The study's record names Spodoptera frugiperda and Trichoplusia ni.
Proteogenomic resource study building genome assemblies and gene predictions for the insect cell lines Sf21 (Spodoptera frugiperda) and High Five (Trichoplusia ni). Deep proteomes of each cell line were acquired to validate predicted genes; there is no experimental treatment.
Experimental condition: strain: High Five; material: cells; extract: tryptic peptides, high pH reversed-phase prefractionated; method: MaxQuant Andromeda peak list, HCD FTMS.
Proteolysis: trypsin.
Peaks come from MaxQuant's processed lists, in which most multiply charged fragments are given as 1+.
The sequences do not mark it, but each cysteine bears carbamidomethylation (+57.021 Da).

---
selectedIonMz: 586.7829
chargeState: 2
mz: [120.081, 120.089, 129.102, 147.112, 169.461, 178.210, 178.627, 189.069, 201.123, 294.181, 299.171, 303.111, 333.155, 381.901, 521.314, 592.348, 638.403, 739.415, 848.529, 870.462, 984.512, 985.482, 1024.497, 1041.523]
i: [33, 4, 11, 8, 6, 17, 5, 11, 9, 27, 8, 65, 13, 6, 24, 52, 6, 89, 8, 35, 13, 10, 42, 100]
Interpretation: MGNMFANLFK (99%)
Modifications: none
Calculated monoisotopic mass: 1171.5518 Da
Precursor error: -0.5 ppm
Intensity explained: 88%
Backbone bonds with an ion: 8 of 9
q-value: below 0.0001
Protein's organism: Spodoptera frugiperda
Measured neutral mass: 1171.551 Da
Stretches of unproven order: N7-L8
Ions assigned: imm F (120.081); y1-H2O (129.102); y1 (147.112); b2 (189.069); y2 (294.181); internal ANL (299.171); b3 (303.111); internal FAN (333.155); y4 (521.314); y5 (592.348); y6 (739.415); y7 (870.462); y8 (984.512); y9-NH3 (1024.497); y9 (1041.523)